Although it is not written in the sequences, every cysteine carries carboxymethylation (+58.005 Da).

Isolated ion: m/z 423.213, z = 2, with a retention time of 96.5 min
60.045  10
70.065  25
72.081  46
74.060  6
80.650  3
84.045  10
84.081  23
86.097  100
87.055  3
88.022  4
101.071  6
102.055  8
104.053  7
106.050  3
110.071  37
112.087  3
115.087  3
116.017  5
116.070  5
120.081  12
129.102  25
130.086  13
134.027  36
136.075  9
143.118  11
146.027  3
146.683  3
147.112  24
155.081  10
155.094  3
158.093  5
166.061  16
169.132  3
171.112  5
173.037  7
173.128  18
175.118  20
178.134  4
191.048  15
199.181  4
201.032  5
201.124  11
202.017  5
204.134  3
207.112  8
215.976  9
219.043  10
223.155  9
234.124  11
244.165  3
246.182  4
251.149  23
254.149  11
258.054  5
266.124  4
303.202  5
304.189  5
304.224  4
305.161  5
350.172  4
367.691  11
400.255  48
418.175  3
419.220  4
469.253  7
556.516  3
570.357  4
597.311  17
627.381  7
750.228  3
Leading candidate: CGGGLPGVK
Match probability: 99%
Modifications: only the fixed ones
Chemical formula: C35H60N10O12S
Calculated monoisotopic mass: 844.4113 Da
Bond coverage: 6 of 8
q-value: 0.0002
Stretches of unproven order: C1-G2, G4-L5
Ion assignments: imm(L/I) = 86.10 | y4+ = 400.26 | imm(V) = 72.08 | a1+ = 134.03 | imm(P) = 70.07 | y1-H2O+ = 129.10 | y1+ = 147.11 | imm(K-NH3) = 84.08 | a2+ = 191.05 | y1-NH3+ = 130.09 | internal-PGV = 254.15 | internal-GL-CO = 143.12 | internal-PG = 155.08 | b2+ = 219.04 | y7+ = 627.38 | y3+ = 303.20 | b2-H2O+ = 201.03 | b3-H2O+ = 258.05 | internal-GL = 171.11 | y6+ = 570.36 | y2+ = 246.18

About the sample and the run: The study covers Callithrix jacchus and Mus musculus. Recorded for this sample: health: normal; time: adult; extract: postsynaptic density fraction. The peptides come from proteins digested with trypsin. Fragmentation: HCD; instrument: Q Exactive HF-X.